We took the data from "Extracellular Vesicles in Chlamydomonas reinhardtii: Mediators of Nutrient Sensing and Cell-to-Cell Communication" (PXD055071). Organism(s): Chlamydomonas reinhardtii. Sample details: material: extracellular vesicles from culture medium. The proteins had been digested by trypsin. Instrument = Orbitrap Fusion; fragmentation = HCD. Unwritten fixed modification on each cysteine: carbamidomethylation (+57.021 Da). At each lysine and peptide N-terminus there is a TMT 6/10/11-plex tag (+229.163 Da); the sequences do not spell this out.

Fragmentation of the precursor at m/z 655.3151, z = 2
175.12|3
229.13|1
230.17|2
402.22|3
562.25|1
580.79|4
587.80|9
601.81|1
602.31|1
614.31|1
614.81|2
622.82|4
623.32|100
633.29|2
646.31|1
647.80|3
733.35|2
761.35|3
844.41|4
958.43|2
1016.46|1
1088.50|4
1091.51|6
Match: GDCAQM(+15.99)NLR - strong, 90%
Modified residues: oxidation on M6
Mass error: +3.0 ppm
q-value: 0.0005
Observed mass: 1308.616 Da
Residues whose order the peaks leave open: G1-D2, M6-L8
Fragment annotation:
precursor-CH4SO++ 623.32
y(7)-CH4SO 844.41
b(2) 402.22
b(5) 761.35
y(1) 175.12
b(4) 633.29
a(5) 733.35
b(7)-CH4SO 958.43
whole tag 230.17
b(3) 562.25
precursor-H2O++ 646.31